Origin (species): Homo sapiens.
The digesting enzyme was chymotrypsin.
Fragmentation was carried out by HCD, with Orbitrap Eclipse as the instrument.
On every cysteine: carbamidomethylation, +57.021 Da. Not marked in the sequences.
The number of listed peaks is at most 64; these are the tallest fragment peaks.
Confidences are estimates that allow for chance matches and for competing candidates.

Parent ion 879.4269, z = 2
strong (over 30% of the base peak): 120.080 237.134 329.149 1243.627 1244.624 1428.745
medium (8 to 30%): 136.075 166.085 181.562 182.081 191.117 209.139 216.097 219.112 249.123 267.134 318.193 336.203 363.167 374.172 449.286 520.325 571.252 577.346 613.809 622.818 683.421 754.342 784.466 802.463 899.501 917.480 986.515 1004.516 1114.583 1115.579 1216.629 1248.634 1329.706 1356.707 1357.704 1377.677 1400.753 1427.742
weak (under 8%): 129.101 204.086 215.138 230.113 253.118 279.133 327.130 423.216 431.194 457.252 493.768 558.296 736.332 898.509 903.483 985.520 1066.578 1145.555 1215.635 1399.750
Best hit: HVVIAGPQDSPFEGGTF
Assignment confidence: 99%
Precursor error: -1.6 ppm
Share of listed intensity explained: 38%
Backbone bonds with an ion: 12 of 16
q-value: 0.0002
Source protein: Ubiquitin-conjugating enzyme E2 N (UBE2N, P61088)
Residues: 36-52
Organism: Homo sapiens
Measured neutral mass: 1756.839 Da
Peak labels:
120.080  Imm-F
237.134  b2+
1004.516  b10+
520.325  b5+
986.515  b10-H2O+
336.203  b3+
449.286  b4+
318.193  b3-H2O+
577.346  b6+
209.139  a2+
754.342  y7+
917.480  b9+
374.172  internal PFE
363.167  y4-H2O+
267.134  y2+
1248.634  b12+
1377.677  b13+
166.085  y1+
802.463  b8+
216.097  internal GGT
249.123  y2-H2O+
736.332  y7-H2O+
431.194  internal PFEG
Apparently also in the isolation window: VNSRLITNSEEIAFY, 2+, precursor 878.45. Ions: y1+ 182.081, y2+ 329.149, b4+ 457.252, b6+ 683.421, b7+ 784.466, b8+ 898.509, b10+ 1114.583, b11+ 1243.627, b12+ 1356.707, b13+ 1427.742